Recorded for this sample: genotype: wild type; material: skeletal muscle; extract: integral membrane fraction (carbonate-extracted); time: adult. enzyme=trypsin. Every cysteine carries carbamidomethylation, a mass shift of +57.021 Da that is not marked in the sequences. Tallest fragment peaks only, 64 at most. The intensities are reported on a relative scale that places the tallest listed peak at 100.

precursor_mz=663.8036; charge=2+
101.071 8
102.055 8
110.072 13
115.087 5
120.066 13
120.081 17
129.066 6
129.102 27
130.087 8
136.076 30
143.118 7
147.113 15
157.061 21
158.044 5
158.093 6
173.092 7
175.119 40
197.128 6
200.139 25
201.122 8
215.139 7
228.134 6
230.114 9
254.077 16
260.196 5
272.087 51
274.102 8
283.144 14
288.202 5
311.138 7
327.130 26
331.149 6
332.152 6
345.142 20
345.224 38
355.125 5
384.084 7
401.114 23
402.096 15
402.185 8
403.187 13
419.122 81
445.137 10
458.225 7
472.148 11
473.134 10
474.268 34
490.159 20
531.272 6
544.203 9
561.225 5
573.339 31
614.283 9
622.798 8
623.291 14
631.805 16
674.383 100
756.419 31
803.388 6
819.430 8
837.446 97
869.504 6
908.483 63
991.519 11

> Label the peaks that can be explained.
y1 +R = 175.119, y2 +I = 288.202, y3 +G = 345.224, y4 +E = 474.268, y5 +V = 573.339, y6 +T = 674.383, y7 +Y = 837.446, y8 +A = 908.483, b1 +[Formyl]-E = 158.044, b2 +N = 272.087, b3 +M[Oxidation] = 419.122, b4 +A = 490.159, y1-NH3 = 158.093, y7-H2O = 819.430, y9-CH4SO = 991.519, b2-H2O = 254.077, b3-CH4SO = 355.125, b3-H2O = 401.114, b3-NH3 = 402.096, b4-H2O = 472.148, b4-NH3 = 473.134, precursor-CH4SO²⁺ = 631.805, int(TV) = 201.122, E immonium = 102.055, Y immonium = 136.076

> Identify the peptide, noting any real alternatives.
[Formyl]-ENM[Oxidation]AYTVEGIR
Conf.: 85%

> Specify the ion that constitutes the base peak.
m/z 674.383 is labelled y6, which refers to the last 6 residues (TVEGIR), charge 1+.

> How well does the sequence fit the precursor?
m/z calculated: 663.8034. Resulting error: +0.4 ppm.